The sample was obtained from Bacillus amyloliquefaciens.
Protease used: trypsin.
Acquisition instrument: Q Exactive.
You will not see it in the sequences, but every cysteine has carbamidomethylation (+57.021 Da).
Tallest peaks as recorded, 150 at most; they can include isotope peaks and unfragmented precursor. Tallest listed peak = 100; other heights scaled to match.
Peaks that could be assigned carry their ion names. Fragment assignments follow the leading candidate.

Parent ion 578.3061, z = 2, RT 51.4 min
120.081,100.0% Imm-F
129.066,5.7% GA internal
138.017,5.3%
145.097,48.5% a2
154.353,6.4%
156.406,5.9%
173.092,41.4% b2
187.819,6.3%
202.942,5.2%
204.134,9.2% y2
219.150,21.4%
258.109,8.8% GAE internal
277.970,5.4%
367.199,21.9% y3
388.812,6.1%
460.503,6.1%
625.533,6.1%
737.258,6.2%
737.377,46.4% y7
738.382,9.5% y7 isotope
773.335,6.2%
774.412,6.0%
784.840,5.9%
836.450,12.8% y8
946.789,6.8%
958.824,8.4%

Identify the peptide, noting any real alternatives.
TAFVGAELYGK (0.99)

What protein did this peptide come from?
D-3-phosphoglycerate dehydrogenase (BKP66_13955, A0AAP7N634), residues 129 to 139 (not unique: other genes encoding it, 1).

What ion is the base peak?
m/z 120.081, ion Imm-F, the immonium ion of phenylalanine.

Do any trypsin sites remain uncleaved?
None were missed.

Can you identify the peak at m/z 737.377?
The ion observed at m/z 737.377 is y7. It represents the last 7 residues (GAELYGK), charge 1+.